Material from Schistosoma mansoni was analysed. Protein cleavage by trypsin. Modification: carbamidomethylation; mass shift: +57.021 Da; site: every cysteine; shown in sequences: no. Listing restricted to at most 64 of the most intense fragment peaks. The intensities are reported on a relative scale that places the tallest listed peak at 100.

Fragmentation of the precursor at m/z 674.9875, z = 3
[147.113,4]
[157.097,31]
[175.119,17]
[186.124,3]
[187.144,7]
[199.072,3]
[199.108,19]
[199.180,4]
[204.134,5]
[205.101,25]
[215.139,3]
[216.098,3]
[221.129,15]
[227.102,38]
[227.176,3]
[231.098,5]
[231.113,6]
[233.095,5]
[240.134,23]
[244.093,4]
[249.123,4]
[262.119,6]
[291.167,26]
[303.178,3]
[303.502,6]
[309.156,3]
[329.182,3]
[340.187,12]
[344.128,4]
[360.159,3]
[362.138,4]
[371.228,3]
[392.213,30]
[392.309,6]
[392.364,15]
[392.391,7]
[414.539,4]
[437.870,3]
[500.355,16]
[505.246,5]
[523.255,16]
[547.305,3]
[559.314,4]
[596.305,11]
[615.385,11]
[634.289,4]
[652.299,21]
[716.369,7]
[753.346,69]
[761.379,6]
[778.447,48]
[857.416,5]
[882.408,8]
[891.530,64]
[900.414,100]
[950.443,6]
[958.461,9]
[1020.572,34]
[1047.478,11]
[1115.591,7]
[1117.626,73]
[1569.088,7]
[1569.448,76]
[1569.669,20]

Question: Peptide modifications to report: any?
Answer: No reportable modification.

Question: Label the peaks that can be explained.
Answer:
147.113 → y1
204.134 → y2
291.167 → y3
392.213 → y4
523.255 → y5
652.299 → y6
753.346 → y7
900.414 → y8
1047.478 → y9
371.228 → b3
761.379 → b7
186.124 → y2-H2O
505.246 → y5-H2O
634.289 → y6-H2O
882.408 → y8-H2O
240.134 → b2-H2O
596.305 → b6-H2O
857.416 → b8-H2O
958.461 → b9-H2O
244.093 → int. DGA
344.128 → int. TEM-H2O
362.138 → int. TEM

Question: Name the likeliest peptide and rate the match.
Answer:
- EKIDGAFNTFFTEMTSGK (99%)
Probable co-eluting peptide: TMPELYDLVLR, 2+, precursor 675.36. Ions: y1 175.119, b2 233.095, y4 500.355, y5 615.385, y6 778.447, y7 891.530, y8 1020.572, y9 1117.626